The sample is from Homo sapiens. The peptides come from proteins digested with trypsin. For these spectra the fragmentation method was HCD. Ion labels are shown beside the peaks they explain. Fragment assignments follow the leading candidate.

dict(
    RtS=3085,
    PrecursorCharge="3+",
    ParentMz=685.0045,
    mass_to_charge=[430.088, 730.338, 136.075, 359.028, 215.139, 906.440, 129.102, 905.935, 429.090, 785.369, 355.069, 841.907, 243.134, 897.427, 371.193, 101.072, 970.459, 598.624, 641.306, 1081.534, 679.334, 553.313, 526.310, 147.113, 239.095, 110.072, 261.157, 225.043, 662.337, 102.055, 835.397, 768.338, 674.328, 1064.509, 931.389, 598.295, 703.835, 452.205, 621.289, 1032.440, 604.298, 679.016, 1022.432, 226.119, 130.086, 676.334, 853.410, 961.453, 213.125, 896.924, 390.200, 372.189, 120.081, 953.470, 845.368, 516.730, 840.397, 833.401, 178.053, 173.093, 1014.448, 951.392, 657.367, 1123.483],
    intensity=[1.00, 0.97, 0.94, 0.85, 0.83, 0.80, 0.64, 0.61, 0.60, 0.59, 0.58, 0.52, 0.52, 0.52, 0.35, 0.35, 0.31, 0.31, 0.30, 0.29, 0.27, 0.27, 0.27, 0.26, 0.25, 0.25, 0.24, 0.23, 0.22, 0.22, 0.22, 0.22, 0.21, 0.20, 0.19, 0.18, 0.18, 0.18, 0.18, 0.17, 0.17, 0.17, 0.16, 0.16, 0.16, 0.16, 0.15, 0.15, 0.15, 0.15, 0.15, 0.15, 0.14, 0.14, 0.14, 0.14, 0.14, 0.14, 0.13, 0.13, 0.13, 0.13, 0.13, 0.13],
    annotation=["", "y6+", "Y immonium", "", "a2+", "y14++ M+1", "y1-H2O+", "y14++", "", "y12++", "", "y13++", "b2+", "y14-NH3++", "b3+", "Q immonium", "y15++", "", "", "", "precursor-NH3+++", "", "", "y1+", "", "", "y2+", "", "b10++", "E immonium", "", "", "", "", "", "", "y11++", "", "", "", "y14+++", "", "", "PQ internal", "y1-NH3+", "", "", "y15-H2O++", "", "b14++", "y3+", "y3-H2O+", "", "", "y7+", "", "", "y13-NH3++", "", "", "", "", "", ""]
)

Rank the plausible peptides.
LEQLYNRYKDPQDENK 0.99